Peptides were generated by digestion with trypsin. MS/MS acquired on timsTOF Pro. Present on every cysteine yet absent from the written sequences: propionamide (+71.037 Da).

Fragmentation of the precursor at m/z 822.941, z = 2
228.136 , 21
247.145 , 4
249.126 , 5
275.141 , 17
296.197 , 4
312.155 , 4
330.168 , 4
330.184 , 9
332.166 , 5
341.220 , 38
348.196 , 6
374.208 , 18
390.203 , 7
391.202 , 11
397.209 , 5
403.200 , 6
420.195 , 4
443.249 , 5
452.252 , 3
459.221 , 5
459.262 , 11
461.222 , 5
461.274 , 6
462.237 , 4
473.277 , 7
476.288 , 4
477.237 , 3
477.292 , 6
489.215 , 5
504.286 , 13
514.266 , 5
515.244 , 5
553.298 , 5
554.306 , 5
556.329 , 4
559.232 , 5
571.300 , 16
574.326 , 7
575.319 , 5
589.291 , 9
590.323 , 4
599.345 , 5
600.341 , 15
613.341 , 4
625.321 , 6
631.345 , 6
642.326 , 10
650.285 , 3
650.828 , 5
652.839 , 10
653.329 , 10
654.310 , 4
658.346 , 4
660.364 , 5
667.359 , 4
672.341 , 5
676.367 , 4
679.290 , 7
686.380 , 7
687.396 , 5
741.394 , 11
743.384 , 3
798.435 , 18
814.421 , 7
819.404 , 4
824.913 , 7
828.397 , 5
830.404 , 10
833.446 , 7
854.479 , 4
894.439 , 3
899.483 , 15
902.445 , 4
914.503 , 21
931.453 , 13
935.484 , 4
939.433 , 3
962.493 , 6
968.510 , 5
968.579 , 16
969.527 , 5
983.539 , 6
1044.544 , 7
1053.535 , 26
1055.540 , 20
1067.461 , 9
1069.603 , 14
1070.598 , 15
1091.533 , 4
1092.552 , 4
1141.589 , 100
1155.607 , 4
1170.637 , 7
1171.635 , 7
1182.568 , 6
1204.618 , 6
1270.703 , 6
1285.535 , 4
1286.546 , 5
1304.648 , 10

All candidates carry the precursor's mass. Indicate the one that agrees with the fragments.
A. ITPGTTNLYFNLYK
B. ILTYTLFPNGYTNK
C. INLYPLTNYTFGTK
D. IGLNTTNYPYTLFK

C - INLYPLTNYTFGTK. For the b and y ions, the match counts are 2 for A, 1 for B, 13 for C and 1 for D.

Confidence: almost certain, 99%
Fragment ions: y4 = 452.252; y5 = 553.298; y7 = 830.404; y8 = 931.453; y9 = 1044.544; y10 = 1141.589; y10^2+ = 571.300; y11 = 1304.648; y11^2+ = 652.839; b2 = 228.136; b3 = 341.220; b4 = 504.286; b9 = 1092.552; y9-NH3^2+ = 514.266; b7-NH3 = 798.435; a4 = 476.288; prec-NH3^2+ = 814.421; int LYP = 374.208; int NLY = 391.202